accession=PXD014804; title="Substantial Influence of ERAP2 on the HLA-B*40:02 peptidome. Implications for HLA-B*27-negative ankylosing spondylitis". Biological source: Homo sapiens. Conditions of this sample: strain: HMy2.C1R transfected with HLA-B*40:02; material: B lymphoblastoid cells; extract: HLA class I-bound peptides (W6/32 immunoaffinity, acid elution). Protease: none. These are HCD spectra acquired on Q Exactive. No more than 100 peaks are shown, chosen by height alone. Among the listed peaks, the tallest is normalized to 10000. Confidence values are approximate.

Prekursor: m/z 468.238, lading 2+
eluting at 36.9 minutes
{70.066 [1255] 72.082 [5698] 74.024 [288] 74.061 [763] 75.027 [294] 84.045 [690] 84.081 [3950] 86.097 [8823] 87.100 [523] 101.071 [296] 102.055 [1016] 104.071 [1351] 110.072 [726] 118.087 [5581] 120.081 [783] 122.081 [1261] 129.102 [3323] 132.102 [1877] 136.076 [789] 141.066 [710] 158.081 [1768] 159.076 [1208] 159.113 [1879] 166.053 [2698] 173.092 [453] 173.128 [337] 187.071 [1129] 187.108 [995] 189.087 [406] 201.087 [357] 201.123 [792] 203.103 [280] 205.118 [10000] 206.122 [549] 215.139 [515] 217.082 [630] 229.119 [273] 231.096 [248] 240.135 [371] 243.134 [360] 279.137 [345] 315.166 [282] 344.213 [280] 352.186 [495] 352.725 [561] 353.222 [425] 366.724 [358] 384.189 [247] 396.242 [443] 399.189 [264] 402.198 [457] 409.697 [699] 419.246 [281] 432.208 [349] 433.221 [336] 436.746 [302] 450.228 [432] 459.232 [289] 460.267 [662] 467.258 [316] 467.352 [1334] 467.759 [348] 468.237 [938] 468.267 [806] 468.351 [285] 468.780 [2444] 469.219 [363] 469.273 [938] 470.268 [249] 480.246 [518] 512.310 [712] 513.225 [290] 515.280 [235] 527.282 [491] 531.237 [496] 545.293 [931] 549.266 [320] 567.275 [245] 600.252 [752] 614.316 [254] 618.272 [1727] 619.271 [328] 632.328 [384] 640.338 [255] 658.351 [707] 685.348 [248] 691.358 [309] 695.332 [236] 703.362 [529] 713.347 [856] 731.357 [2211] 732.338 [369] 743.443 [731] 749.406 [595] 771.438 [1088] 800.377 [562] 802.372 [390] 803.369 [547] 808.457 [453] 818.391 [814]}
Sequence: GEKSESISV
Confidence: confident
PTMs: none; Elemental formula: C38H66N10O17; Monoisotopic mass: 934.4607 Da; Share of listed intensity explained: 54%; Protein: Zinc finger protein with KRAB and SCAN domains 8 (ZKSCAN8, Q15776); Position in protein: 570-578; Neutral mass: 934.461 Da; Stretches of unproven order: G1-E2
Labelled peaks: 72.082 -> immonium V | 84.045 -> immonium E-H2O | 84.081 -> immonium K-NH3 | 86.097 -> immonium L/I | 87.100 -> immonium L/I 13C | 102.055 -> immonium E | 118.087 -> y1 | 159.076 -> a2 | 173.128 -> SI-CO internal | 187.071 -> b2 | 187.108 -> y2-H2O | 189.087 -> SE-CO internal | 201.123 -> SI internal | 205.118 -> y2 | 206.122 -> y2 13C | 217.082 -> SE internal | 315.166 -> b3 | 384.189 -> b4-H2O | 402.198 -> b4 | 409.697 -> b8++ | 432.208 -> KSES internal | 459.232 -> p-H2O++ | 468.237 -> p++ | 513.225 -> b5-H2O | 531.237 -> b5 | 618.272 -> b6 | 619.271 -> b6 13C | 703.362 -> a7 | 713.347 -> b7-H2O | 731.357 -> b7 | 749.406 -> y7 | 800.377 -> b8-H2O | 818.391 -> b8